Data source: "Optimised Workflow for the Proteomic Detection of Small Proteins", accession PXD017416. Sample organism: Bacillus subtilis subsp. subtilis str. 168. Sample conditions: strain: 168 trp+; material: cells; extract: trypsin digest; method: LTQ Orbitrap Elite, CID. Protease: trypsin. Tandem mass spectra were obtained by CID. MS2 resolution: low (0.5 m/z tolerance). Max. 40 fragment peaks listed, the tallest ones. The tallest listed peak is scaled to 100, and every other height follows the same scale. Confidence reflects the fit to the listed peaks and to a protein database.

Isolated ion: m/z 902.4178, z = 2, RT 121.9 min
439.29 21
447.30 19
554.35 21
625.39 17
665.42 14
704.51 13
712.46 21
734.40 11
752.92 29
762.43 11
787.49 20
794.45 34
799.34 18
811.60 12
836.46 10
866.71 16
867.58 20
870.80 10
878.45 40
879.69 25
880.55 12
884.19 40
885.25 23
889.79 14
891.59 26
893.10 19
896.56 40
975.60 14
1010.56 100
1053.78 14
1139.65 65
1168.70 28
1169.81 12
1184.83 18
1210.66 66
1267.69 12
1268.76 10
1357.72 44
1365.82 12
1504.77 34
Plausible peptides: {"WLFFAENPSSADTYR": "very strong"}
Mods: none; Formula: C84H114N20O25; Calculated monoisotopic mass: 1802.8264 Da; Precursor error: -3.0 ppm; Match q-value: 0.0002; Protein: Putative ribosomal N-acetyltransferase YdaF (ydaF, P96579); Residues: 37-51; Stretches of unproven order: W1-L2, T13-R15
Peak labels: y3 (439.29) | y4 (554.35) | y5 (625.39) | y6 (712.46) | y7 (799.34) | y8 (896.56) | y9 (1010.56) | y10 (1139.65) | y11 (1210.66) | y12 (1357.72) | y13 (1504.77) | y13++ (752.92) | b3 (447.30) | b5 (665.42) | b6 (794.45) | b12 (1365.82) | b7-NH3 (891.59)